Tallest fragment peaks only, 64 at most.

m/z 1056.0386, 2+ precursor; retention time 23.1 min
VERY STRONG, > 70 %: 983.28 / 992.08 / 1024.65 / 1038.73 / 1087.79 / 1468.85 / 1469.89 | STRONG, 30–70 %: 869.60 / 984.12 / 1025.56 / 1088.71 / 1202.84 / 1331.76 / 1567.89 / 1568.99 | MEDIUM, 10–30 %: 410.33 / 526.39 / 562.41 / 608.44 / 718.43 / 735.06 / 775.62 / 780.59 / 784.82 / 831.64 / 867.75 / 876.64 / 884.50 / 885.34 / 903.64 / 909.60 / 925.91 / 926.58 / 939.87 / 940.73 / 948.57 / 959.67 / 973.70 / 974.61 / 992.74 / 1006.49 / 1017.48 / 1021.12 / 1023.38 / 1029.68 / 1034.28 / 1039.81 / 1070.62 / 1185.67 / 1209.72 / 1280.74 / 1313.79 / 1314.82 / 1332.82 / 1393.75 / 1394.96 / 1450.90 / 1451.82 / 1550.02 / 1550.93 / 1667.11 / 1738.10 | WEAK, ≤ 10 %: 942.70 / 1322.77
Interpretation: TNQTVVHEDNAAIRGMINK
Probability: 99%
Other possibilities: none
Molecular formula: C87H147N29O30S
Explained intensity: 67%
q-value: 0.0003
Source protein: Large ribosomal subunit protein uL30 (rpmD, P19947)
Protein positions: 31-49
Organism: Bacillus subtilis
Fragment assignments:
526.39	b5-H2O
562.41	y5
718.43	y6
735.06	y13++
775.62	b14++ or y14-H2O++
780.59	b7
784.82	y14++
831.64	y7
869.60	b16++
884.50	y16++ or y8-H2O
909.60	b8
948.57	y17++
973.70	y9
983.28	b18++
1006.49	b9-H2O
1024.65	b9
1025.56	b9 iso1
1087.79	y10
1088.71	y10 iso1
1185.67	y11-NH3
1202.84	y11
1209.72	b11
1280.74	b12
1313.79	y12-H2O
1331.76	y12
1332.82	y12 iso1
1393.75	b13
1451.82	y13-NH3
1468.85	y13
1469.89	y13 iso1
1550.93	y14-NH3
1567.89	y14
1568.99	y14 iso1
1667.11	y15
1738.10	b16

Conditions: Source organism: Bacillus subtilis subsp. subtilis str. 168. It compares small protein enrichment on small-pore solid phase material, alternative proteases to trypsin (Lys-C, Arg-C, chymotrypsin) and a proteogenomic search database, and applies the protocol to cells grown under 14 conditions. Sample details: strain: 168 trp+; material: cells (intracellular proteins); extract: Lys-C digest; method: LTQ Orbitrap Elite, CID. The peptides come from proteins digested with trypsin. Precursor fragmentation: CID. Low-resolution MS/MS; allow 0.5 m/z on fragment masses.